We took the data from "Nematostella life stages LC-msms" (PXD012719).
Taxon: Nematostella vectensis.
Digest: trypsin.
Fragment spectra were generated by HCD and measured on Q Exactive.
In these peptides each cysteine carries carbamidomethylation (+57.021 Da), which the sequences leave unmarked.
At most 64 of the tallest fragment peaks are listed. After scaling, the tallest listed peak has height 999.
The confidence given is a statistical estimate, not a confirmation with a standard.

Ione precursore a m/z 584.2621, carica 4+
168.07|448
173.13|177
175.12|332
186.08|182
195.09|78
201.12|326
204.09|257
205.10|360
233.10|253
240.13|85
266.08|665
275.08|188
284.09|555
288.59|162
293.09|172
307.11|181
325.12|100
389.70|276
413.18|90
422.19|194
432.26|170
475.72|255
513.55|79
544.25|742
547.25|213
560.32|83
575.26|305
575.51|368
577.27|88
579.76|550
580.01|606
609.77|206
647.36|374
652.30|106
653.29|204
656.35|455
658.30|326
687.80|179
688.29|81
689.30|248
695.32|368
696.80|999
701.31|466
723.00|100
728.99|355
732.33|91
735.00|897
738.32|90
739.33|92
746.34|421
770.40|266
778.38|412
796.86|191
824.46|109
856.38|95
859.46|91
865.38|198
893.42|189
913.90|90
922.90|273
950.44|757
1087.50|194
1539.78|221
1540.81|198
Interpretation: MTEKDHTVSSMHGDMSQKER (prob. 99%)
Modified residues: none | Monoisotopic mass: 2333.0198 Da | Error: -0.2 ppm | Bond coverage: 17 of 19 | Source protein: RNA helicase (NEMVEDRAFT_v1g236625, A7RTJ5) | Species: Nematostella vectensis | Precursor neutral mass: 2333.019 Da | Stretches of unproven order: M15-S16, K18-E19
Peak assignments:
168.07|448 = unassigned
173.13|177 = internal-TV-CO
175.12|332 = y1
186.08|182 = unassigned
195.09|78 = internal-HG
201.12|326 = internal-TV
204.09|257 = unassigned
205.10|360 = a2
233.10|253 = b2
240.13|85 = unassigned
266.08|665 = unassigned
275.08|188 = unassigned
284.09|555 = unassigned
288.59|162 = unassigned
293.09|172 = unassigned
307.11|181 = unassigned
325.12|100 = unassigned
389.70|276 = y6++
413.18|90 = b7-H2O++
422.19|194 = b7++
432.26|170 = y3
475.72|255 = y8++
513.55|79 = unassigned
544.25|742 = y9++
547.25|213 = unassigned
560.32|83 = y4
575.26|305 = unassigned
575.51|368 = unassigned
577.27|88 = y15+++
579.76|550 = p-H2O++++
580.01|606 = p-NH3++++
609.77|206 = y10++
647.36|374 = unassigned
652.30|106 = unassigned
653.29|204 = y11++
656.35|455 = unassigned
658.30|326 = y17+++
687.80|179 = y12-H2O++
688.29|81 = y12-NH3++
689.30|248 = unassigned
695.32|368 = unassigned
696.80|999 = y12++
701.31|466 = y18+++
723.00|100 = unassigned
728.99|355 = unassigned
732.33|91 = unassigned
735.00|897 = y19+++
738.32|90 = unassigned
739.33|92 = unassigned
746.34|421 = y13++
770.40|266 = unassigned
778.38|412 = y6
796.86|191 = y14++
824.46|109 = unassigned
856.38|95 = y15-H2O++
859.46|91 = unassigned
865.38|198 = y15++
893.42|189 = y7
913.90|90 = y16-H2O++
922.90|273 = y16++
950.44|757 = y8
1087.50|194 = y9
1539.78|221 = unassigned
1540.81|198 = unassigned